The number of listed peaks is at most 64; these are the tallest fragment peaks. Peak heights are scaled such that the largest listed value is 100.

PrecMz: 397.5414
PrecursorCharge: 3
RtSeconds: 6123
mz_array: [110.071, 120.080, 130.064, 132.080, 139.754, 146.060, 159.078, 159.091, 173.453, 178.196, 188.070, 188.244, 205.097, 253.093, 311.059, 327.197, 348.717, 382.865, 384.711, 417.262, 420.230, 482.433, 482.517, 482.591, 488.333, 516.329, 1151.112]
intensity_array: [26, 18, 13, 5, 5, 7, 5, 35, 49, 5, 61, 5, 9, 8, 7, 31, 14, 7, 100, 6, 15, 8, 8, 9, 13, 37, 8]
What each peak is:
  110.071 immonium H
  120.080 immonium F
  159.091 immonium W
  205.097 y1
  253.093 int HD
  327.197 b5++
  384.711 b6++
  417.262 b3
  420.230 b7++
  488.333 a4
  516.329 b4
Peptide: RFLVHDAFW
Reliability: firm
PTMs: none | Chemical formula: C59H79N15O12 | Theoretical neutral mass: 1189.6033 Da | Share of listed intensity explained: 58% | Stretches of unproven order: R1-L3

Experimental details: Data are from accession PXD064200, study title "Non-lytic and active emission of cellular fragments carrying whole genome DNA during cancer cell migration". The origin of the sample is Mus musculus. The study characterises large non-lytic cellular fragments, termed motile vesicles (MoVes), released by migrating cancer cells, and asks whether they carry genomic DNA and distinct proteins. Vesicle proteins isolated from the conditioned medium of mouse 4T1 breast cancer cells were profiled by LC-MS/MS. Only one run is deposited here, so no comparisons are supported. The digest was prepared with trypsin. Analysis was carried out on Orbitrap Fusion.